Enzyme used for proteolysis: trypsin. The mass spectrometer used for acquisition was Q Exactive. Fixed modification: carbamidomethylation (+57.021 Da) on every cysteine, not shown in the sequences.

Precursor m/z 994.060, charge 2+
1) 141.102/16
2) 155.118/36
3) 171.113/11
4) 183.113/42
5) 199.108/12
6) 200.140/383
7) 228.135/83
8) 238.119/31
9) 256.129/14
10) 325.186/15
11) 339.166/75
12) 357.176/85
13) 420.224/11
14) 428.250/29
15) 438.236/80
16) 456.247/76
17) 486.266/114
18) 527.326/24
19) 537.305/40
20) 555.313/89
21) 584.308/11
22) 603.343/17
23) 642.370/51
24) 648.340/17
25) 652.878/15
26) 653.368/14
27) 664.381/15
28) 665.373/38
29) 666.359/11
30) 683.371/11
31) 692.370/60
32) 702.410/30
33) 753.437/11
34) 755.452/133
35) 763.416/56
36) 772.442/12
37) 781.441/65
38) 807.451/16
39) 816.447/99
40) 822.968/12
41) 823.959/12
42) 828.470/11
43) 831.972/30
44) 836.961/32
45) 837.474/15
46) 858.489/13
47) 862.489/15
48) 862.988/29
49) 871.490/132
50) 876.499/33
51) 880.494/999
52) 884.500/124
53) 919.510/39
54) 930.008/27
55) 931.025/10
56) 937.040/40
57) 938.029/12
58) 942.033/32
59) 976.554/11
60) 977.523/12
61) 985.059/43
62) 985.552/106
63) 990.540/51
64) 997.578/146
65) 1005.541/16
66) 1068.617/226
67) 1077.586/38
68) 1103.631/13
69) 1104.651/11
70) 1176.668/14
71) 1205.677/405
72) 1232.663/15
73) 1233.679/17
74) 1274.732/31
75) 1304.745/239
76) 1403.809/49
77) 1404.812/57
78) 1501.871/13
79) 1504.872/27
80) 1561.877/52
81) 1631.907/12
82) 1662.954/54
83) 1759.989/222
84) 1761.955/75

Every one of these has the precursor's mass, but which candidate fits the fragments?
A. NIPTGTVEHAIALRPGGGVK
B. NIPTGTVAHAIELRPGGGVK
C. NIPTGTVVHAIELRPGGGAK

C fits best. Matches among the b and y ions: 16 for A, 16 for B and 30 for C.

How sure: 99%
Peak assignments:
internal PT-CO: 171.11
internal PT: 199.11
a2: 200.14
b2: 228.14
internal PTG-H2O: 238.12
internal PTG: 256.13
b3: 325.19
internal PTGT: 357.18
internal PTGTV: 456.25
y6: 486.27
internal PTGTVV: 555.31
b6: 584.31
y12^2+: 603.34
y7: 642.37
y13^2+: 652.88
b13-H2O^2+: 664.38
b7-H2O: 665.37
b7-NH3: 666.36
b7: 683.37
y14^2+: 702.41
y8: 755.45
y16-H2O^2+: 772.44
y16^2+: 781.44
y17-H2O^2+: 822.97
b16^2+: 828.47
y17^2+: 831.97
y18-H2O^2+: 871.49
y18^2+: 880.49
y9: 884.50
b9: 919.51
y19^2+: 937.04
precursor-H2O^2+: 985.06
precursor-NH3^2+: 985.55
b10: 990.54
y10: 997.58
y11: 1068.62
b11: 1103.63
y12: 1205.68
b12: 1232.66
y13: 1304.75
y14: 1403.81
y14 iso1: 1404.81
b14: 1501.87
y15: 1504.87
y16: 1561.88
y17: 1662.95
y18: 1759.99